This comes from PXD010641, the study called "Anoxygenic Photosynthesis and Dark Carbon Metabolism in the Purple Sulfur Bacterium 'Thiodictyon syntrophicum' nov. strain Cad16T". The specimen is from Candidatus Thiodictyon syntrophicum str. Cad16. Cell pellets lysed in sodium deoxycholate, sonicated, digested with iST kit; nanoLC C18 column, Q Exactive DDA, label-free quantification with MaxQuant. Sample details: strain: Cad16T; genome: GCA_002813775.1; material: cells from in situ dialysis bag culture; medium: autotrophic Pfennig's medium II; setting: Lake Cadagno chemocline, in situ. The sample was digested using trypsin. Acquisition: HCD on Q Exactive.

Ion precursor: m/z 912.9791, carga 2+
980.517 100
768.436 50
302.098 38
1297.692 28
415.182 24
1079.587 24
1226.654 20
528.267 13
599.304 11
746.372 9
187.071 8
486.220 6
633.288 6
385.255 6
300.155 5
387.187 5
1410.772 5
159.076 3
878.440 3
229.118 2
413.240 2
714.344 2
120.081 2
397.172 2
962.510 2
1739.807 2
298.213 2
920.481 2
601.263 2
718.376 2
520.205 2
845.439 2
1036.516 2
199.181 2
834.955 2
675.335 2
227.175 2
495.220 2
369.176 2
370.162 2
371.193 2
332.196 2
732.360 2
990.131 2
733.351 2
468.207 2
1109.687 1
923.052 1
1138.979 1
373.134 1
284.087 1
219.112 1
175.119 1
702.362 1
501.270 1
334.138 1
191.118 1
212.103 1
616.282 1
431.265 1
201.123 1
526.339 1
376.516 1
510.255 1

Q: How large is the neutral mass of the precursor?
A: From (m/z − 1.00728) × 2 we get 1823.944 Da.

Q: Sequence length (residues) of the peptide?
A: 17 amino acid residues.

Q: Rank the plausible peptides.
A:
#1 DADLIAFVPDGPQTPLR, confident

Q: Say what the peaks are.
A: 120.081 -> imm. F, 159.076 -> a2, 175.119 -> y1, 187.071 -> b2, 191.118 -> internal AF-CO, 199.181 -> internal LI-CO, 201.123 -> internal DL-CO, 219.112 -> internal AF, 227.175 -> internal LI, 229.118 -> internal DL, 284.087 -> b3-H2O, 298.213 -> internal LIA, 300.155 -> internal ADL, 302.098 -> b3, 332.196 -> internal IAF, 369.176 -> internal VPDG, 385.255 -> y3, 387.187 -> a4, 397.172 -> b4-H2O, 413.240 -> internal ADLI, 415.182 -> b4, 431.265 -> internal IAFV, 495.220 -> internal PDGPQ, 510.255 -> b5-H2O, 528.267 -> b5, 599.304 -> b6, 718.376 -> a7, 746.372 -> b7, 768.436 -> y7, 845.439 -> b8, 962.510 -> y9-H2O, 980.517 -> y9, 1079.587 -> y10, 1226.654 -> y11, 1297.692 -> y12, 1410.772 -> y13

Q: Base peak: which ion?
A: m/z 980.517 represents y9, namely the last 9 residues (PDGPQTPLR), charge 1+.

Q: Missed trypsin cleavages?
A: Count: 0.